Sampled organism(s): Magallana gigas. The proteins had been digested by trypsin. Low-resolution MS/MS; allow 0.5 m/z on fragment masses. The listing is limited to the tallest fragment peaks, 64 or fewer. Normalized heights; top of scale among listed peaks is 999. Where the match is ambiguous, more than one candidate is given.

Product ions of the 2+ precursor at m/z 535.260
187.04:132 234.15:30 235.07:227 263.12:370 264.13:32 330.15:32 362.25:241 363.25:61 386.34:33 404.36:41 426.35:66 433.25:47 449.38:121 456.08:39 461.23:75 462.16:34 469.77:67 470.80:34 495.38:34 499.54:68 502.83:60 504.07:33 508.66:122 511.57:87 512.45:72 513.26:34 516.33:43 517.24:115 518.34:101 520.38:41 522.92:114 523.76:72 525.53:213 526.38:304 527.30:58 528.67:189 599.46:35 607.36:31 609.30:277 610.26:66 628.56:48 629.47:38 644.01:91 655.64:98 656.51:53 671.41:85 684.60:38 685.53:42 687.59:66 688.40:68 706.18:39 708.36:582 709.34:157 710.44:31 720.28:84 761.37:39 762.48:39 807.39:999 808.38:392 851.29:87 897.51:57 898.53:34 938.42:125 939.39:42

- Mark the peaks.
  y_2 at 234.15, y_4 at 495.38, y_5 at 609.30, y_6 at 708.36, y_7 at 807.39, y_8 at 938.42, y_8++ at 469.77, b_2 at 263.12, b_3 at 362.25, b_4 at 461.23, a_2 at 235.07, a_4 at 433.25, precursor-H2O++ at 526.38, y_5 M+1 at 610.26, y_6 M+1 at 709.34, y_7 M+1 at 808.38, y_8 M+1 at 939.39

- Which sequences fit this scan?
  1) MMVVNNFSK | 0.99